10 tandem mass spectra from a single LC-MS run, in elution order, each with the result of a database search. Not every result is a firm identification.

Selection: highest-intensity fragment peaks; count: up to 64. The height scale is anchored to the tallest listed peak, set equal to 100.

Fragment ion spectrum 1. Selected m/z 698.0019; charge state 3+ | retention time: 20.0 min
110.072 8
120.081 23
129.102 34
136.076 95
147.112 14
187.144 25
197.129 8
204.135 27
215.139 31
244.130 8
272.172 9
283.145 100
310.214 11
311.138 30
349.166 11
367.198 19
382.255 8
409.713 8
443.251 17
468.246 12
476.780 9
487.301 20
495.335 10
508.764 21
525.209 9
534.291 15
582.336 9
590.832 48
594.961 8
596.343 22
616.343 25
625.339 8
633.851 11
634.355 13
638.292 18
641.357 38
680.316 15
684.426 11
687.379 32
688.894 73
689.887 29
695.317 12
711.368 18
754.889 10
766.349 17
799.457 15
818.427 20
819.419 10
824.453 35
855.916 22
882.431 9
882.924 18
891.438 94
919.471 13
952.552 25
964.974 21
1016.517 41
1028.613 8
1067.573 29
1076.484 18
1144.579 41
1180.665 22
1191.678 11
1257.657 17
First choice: YFASDNHLGAPTMAESKPR
Confidence: 99%
Labelled peaks: immonium H (110.072), immonium F (120.081), immonium Y (136.076), y_2 (272.172), a_2 (283.145), b_2 (311.138), y_3-H2O (382.255), y_7++ (409.713), y_4 (487.301), y_9++ (508.764), y_5 (616.343), y_6 (687.379), y_14++ (754.889), y_7 (818.427), y_16++ (855.916), y_17-H2O++ (882.431), y_17-NH3++ (882.924), y_17++ (891.438), y_8 (919.471), y_18++ (964.974), y_9 (1016.517), b_10 (1076.484), y_11 (1144.579), y_12 (1257.657)

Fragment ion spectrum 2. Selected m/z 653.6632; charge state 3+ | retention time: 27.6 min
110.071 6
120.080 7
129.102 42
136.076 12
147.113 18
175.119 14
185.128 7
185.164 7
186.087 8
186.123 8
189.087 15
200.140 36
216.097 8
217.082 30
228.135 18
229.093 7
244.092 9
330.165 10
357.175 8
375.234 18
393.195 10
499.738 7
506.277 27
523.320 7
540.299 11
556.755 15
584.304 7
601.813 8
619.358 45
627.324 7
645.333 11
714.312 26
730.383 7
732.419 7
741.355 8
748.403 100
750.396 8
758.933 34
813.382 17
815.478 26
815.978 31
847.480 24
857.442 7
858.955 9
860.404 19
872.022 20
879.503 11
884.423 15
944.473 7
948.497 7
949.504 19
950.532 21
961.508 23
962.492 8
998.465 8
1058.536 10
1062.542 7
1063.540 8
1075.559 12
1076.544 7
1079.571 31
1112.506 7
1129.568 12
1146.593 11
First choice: NNGKGAN[Deamidated]GVANNVELMSIR
Confidence: 85%
Also possible: NN[Deamidated]GKGANGVANNVELMSIR (prob. 10%)
Labelled peaks, assuming the first: y_1 (175.119), internal AN (186.087), internal GK (186.123), internal GVA (228.135), b_2 (229.093), internal GAN[Deamidated] (244.092), y_3 (375.234), b_11++ (499.738), y_4 (506.277), b_12++ (556.755), y_5 (619.358), b_8 (714.312), y_6-H2O (730.383), y_6 (748.403), b_9 (813.382), y_7 (847.480), y_17-NH3++ (857.442), b_10 (884.423), y_8-NH3 (944.473), y_8 (961.508), b_11 (998.465), y_9-NH3 (1058.536), y_9 (1075.559), b_12 (1112.506), y_10-NH3 (1129.568), y_10 (1146.593)

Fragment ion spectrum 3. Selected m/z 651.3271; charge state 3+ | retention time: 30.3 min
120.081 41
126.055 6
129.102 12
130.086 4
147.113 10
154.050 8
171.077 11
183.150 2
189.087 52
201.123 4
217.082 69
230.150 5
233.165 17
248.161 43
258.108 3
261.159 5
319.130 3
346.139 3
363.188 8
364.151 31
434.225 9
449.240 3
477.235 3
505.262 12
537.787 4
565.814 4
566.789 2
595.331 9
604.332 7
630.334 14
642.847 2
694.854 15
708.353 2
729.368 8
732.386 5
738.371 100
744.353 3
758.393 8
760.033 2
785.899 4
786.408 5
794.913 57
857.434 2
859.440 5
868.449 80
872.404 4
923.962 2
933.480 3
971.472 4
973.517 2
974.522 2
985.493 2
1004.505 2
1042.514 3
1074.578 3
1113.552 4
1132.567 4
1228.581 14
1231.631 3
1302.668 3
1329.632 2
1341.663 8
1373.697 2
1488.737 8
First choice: SEFLSEERLEQVAADTK
Confidence: 99%
Labelled peaks: immonium F (120.081), y_1-H2O (129.102), y_1-NH3 (130.086), y_1 (147.113), a_2 (189.087), internal LS (201.123), b_2 (217.082), y_2-H2O (230.150), internal FL-CO (233.165), y_2 (248.161), internal EQ (258.108), internal FL (261.159), b_3-H2O (346.139), y_3 (363.188), b_3 (364.151), y_4 (434.225), a_4 (449.240), b_4 (477.235), y_5 (505.262), y_10++ (565.814), y_6 (604.332), y_11++ (630.334), y_12++ (694.854), y_13-H2O++ (729.368), y_7 (732.386), y_13++ (738.371), y_14++ (794.913), y_15-H2O++ (859.440), y_15++ (868.449), y_16-H2O++ (923.962), y_9 (974.522)

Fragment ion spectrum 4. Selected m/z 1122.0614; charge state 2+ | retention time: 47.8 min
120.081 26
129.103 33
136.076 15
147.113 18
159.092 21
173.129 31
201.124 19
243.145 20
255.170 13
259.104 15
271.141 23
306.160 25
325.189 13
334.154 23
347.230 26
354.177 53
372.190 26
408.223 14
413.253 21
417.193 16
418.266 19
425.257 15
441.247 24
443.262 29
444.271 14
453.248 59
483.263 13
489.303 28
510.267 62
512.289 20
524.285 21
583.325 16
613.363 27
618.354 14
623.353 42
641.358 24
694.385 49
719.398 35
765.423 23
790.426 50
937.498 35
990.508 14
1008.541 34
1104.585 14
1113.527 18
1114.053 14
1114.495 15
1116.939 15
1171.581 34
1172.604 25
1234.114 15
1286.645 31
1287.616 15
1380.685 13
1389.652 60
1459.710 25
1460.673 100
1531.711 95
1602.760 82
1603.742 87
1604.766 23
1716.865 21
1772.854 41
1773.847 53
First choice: TVGGGVGLAAACDYAFATEAASIK
Confidence: 90%
Labelled peaks: immonium F (120.081), y_1-H2O (129.103), immonium Y (136.076), y_1 (147.113), a_2 (173.129), b_2 (201.124), internal VGGG (271.141), y_3 (347.230), b_5-H2O (354.177), b_5 (372.190), y_4 (418.266), b_6-H2O (453.248), y_5 (489.303), b_7-H2O (510.267), y_6 (618.354), b_8-H2O (623.353), b_8 (641.358), b_9-H2O (694.385), y_7 (719.398), b_10-H2O (765.423), y_8 (790.426), y_9 (937.498), y_10-H2O (990.508), y_10 (1008.541), p-NH3++ (1113.527), y_11 (1171.581), y_12 (1286.645), y_13 (1389.652), y_14 (1460.673), y_15 (1531.711), y_16 (1602.760), y_18 (1772.854), y_18 isotope (1773.847)

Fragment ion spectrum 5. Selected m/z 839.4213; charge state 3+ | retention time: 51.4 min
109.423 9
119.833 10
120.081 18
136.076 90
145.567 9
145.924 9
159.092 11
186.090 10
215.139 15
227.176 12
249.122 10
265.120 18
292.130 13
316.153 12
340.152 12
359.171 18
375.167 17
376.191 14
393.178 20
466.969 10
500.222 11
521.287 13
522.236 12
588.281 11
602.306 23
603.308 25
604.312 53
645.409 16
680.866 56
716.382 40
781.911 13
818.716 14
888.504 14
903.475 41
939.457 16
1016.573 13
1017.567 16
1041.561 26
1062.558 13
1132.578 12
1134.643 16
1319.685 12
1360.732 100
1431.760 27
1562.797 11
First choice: GAYTFVESVMAPEFVNEWLAKK
Confidence: 90%
Labelled peaks: immonium F (120.081), immonium Y (136.076), immonium W (159.092), internal TF (249.122), internal YT (265.120), b_3 (292.130), internal VES (316.153), b_4-H2O (375.167), b_4 (393.178), b_5-H2O (522.236), y_5 (645.409), y_11++ (680.866), y_12++ (716.382), y_13++ (781.911), y_7 (888.504), y_18++ (1062.558), y_9 (1134.643), y_11 (1360.732), y_12 (1431.760), y_13 (1562.797)

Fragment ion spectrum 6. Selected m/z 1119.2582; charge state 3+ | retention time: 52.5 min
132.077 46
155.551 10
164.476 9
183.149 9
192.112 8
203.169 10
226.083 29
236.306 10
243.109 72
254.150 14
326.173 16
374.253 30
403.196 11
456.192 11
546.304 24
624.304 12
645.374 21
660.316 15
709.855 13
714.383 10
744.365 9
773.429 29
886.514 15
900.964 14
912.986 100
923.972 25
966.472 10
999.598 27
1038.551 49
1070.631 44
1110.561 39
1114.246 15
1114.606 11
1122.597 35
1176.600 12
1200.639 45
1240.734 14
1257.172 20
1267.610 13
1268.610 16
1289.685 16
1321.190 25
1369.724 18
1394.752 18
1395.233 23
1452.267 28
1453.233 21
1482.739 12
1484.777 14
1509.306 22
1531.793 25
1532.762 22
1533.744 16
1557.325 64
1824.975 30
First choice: no confident match

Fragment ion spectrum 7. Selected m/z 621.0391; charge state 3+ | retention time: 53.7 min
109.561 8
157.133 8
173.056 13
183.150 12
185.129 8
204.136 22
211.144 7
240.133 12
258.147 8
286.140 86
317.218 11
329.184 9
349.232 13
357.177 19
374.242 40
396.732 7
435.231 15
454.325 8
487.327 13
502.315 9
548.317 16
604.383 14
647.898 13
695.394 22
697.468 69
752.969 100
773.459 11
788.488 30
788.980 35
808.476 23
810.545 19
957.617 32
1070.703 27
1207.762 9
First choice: GDLAPLSHLFLPLIGLGK
Confidence: 99%
Labelled peaks: internal LA-CO (157.133), b_2 (173.056), internal PL-CO (183.150), internal LA (185.129), y_2 (204.136), internal PL (211.144), a_3 (258.147), b_3 (286.140), y_3 (317.218), a_4 (329.184), y_7++ (349.232), b_4 (357.177), y_4 (374.242), y_5 (487.327), internal PLSHL (548.317), y_11++ (604.383), y_12++ (647.898), internal PLSHLF (695.394), y_7 (697.468), y_14++ (752.969), y_15++ (788.488), y_8 (810.545), y_9 (957.617), y_10 (1070.703), y_11 (1207.762)

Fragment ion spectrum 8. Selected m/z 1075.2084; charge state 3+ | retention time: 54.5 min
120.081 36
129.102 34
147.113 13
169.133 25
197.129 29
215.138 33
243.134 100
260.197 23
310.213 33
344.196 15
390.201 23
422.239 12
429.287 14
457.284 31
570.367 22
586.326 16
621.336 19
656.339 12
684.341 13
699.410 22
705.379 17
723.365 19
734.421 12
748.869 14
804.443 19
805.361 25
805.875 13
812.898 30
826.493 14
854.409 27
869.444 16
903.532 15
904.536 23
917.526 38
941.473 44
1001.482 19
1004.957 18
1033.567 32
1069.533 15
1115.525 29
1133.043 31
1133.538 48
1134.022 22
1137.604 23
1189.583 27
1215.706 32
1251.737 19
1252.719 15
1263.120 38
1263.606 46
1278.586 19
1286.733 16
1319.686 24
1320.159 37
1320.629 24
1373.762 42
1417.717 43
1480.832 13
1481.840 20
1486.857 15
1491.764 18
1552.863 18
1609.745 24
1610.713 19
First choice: LEFPVLFLGAKPSNTPSFYNFMNYADLK
Confidence: 99%
Labelled peaks: immonium F (120.081), y_1-H2O (129.102), y_1 (147.113), a_2 (215.138), b_2 (243.134), y_2 (260.197), internal PVL (310.213), internal FPV (344.196), b_3 (390.201), internal FPVL (457.284), internal PVLFL (570.367), b_5 (586.326), b_6 (699.410), y_6 (723.365), y_13++ (805.361), y_7 (854.409), y_8 (1001.482), y_17++ (1004.957), p-NH3+++ (1069.533), y_9 (1115.525), y_20++ (1133.043), y_20++ isotope (1133.538), y_21++ (1189.583), b_11 (1215.706), y_22++ (1263.120), y_10 (1278.586), y_25++ (1417.717), y_13 (1609.745)

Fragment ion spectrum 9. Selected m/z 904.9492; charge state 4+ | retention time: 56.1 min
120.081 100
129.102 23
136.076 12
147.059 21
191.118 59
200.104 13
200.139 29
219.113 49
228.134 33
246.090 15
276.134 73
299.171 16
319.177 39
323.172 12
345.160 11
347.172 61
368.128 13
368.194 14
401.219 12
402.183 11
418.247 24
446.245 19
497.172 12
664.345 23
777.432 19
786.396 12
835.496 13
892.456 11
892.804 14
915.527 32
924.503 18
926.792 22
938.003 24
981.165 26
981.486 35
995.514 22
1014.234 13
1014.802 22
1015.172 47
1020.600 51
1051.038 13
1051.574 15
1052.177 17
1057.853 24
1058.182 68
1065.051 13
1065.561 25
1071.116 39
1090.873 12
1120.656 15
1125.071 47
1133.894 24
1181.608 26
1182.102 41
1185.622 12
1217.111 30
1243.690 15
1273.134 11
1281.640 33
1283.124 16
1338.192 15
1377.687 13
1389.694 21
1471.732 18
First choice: FAGAVETYCIEALMQDGKALQAGTSHFLGQNFAK
Confidence: 90%
Labelled peaks: immonium F (120.081), y_1-H2O (129.102), immonium Y (136.076), a_2 (191.118), internal QA (200.104), y_2-H2O (200.139), b_2 (219.113), internal GAV (228.134), b_3 (276.134), internal LGQ (299.171), a_4 (319.177), b_4 (347.172), internal TYC (368.128), a_5 (418.247), b_5 (446.245), internal ETYC (497.172), y_6 (664.345), y_7 (777.432), y_25+++ (892.456), y_8 (924.503), y_26+++ (926.792), y_18++ (938.003), y_27+++ (981.165), y_19++ (995.514), y_20-NH3++ (1051.038), y_29+++ (1057.853), y_29+++ isotope (1058.182), y_30+++ (1090.873), y_21++ (1125.071), b_32+++ (1133.894), y_22++ (1181.608), y_22++ isotope (1182.102), y_23++ (1217.111), y_24-NH3++ (1273.134), y_24++ (1281.640), y_25++ (1338.192), y_13 (1377.687), y_26++ (1389.694)

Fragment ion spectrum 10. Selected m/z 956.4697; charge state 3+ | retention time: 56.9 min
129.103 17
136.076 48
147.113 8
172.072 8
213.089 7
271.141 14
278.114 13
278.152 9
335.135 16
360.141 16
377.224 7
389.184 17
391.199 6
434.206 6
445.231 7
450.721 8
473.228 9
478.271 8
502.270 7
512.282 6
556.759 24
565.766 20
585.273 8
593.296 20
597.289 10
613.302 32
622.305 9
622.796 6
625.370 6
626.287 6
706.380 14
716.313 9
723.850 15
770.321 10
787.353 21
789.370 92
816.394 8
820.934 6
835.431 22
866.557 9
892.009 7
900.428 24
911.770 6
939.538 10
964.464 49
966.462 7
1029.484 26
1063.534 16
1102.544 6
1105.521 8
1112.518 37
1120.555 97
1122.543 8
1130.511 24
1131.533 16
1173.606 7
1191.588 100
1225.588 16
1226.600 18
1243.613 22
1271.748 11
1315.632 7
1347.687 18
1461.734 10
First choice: MPMINEAIETLYNGVAGVEEIDTVMK
Confidence: 98%
Labelled peaks: y_1-H2O (129.103), immonium Y (136.076), y_1 (147.113), internal NG (172.072), internal NGV (271.141), internal YN (278.114), y_2 (278.152), internal YNG (335.135), b_3 (360.141), y_3 (377.224), internal LYN (391.199), internal YNGV (434.206), a_4 (445.231), b_4 (473.228), y_4 (478.271), internal PMINE (585.273), y_5 (593.296), y_6 (706.380), b_6 (716.313), b_7-NH3 (770.321), b_7 (787.353), y_7 (835.431), b_8 (900.428), y_8 (964.464), b_9 (1029.484), y_9 (1063.534), y_10-H2O (1102.544), b_10-H2O (1112.518), y_10 (1120.555), b_10 (1130.511), y_11 (1191.588), b_11-H2O (1225.588), b_11-NH3 (1226.600), b_11 (1243.613), y_13 (1347.687), y_14 (1461.734)

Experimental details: Organisms in this study: Cellulophaga lytica and Pseudosulfitobacter pseudonitzschiae. Experimental condition: material: cells from agar colonies; medium: RMAR agar (1.2% agar). Peptides were produced with trypsin as the protease. Fragmentation: HCD; instrument: Orbitrap Exploris 480.